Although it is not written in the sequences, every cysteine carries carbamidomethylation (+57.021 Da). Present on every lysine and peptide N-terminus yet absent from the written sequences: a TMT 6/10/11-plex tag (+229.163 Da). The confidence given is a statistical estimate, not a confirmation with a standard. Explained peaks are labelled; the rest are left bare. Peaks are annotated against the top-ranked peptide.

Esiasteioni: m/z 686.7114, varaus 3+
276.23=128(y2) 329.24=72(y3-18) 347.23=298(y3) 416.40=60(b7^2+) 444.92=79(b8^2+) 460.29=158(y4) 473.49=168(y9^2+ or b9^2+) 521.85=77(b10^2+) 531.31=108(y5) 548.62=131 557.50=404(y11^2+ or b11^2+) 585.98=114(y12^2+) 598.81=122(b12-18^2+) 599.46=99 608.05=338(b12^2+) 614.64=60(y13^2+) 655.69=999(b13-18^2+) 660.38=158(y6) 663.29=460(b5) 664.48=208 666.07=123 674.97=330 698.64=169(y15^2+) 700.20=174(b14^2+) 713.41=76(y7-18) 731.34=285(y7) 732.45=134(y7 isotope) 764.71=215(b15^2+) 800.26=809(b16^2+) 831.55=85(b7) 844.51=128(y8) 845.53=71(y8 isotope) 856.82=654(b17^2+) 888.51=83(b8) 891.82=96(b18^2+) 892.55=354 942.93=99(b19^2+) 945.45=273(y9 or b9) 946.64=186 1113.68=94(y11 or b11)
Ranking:
1. YAAGAPAGGPATLAEALATR, 99%
Precursor error: +0.7 ppm | Explained intensity: 84% | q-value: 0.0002 | From protein: B30.2/SPRY domain-containing protein (PAPYR_9781, A0ABQ8UBA0) | Species: Paratrimastix pyriformis

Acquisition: Origin (species): Paratrimastix pyriformis. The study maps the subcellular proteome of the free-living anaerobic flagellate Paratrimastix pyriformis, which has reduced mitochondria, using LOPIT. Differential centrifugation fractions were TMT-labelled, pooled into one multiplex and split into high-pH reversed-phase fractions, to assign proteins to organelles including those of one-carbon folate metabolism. Recorded for this sample: material: cells; tmt channels: differential centrifugation subcellular fractions (LOPIT). Protease for the digest: trypsin. Data were collected with CID fragmentation on Orbitrap Fusion. Fragment tolerance: 0.5 m/z.